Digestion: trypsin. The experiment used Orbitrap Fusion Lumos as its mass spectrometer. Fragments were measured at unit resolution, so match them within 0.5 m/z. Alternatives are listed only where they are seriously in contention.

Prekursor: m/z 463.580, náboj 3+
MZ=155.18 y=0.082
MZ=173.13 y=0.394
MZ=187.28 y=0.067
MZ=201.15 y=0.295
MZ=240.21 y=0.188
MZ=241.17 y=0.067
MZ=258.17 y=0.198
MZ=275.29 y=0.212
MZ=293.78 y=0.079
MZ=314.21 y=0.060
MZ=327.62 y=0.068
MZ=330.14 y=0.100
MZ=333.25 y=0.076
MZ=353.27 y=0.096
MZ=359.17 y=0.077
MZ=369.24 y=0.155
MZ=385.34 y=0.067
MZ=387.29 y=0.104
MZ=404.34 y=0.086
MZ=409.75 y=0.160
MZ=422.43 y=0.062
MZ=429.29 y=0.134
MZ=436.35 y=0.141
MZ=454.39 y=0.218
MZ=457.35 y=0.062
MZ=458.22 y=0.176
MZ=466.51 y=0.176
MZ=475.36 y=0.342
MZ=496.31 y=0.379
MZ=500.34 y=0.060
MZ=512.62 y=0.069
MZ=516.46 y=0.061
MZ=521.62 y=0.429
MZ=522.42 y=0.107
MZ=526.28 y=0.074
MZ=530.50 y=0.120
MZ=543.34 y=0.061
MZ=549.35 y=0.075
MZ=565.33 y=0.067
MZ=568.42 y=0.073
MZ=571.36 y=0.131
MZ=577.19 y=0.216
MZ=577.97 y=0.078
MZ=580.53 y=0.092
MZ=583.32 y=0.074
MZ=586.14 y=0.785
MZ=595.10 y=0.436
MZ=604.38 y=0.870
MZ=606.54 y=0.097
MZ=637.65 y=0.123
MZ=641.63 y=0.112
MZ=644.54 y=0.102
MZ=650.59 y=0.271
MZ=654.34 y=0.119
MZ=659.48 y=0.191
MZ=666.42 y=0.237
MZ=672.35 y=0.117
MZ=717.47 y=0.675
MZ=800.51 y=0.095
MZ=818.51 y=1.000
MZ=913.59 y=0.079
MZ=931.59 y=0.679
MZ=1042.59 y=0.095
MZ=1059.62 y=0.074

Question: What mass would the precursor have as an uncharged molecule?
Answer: With 1.00728 as the proton mass, (m/z − 1.00728) × 3 = 1387.718 Da.

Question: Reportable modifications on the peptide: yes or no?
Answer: No.

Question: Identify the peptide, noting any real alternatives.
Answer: AEEQLTIEAEKK, very high, 99%

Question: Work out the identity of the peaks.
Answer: 818.51 -> y7 | 604.38 -> y5 | 931.59 -> y8 | 717.47 -> y6 | 595.10 -> y10^2 | 173.13 -> a2 | 475.36 -> y4 | 201.15 -> b2 | 650.59 -> y11-18^2 | 275.29 -> y2 | 258.17 -> y2-17 | 659.48 -> y11^2 | 240.21 -> y6^3 | 458.22 -> b4 | 466.51 -> y8^2 | 409.75 -> y7^2 | 571.36 -> b5 | 530.50 -> y9^2 | 654.34 -> b6-18 | 672.35 -> b6 | 387.29 -> y3-17 | 330.14 -> b3 | 800.51 -> y7-18 | 1042.59 -> y9-17 | 404.34 -> y3 | 913.59 -> y8-18 | 359.17 -> y6^2 | 1059.62 -> y9 | 327.62 -> b6-18^2 | 543.34 -> a5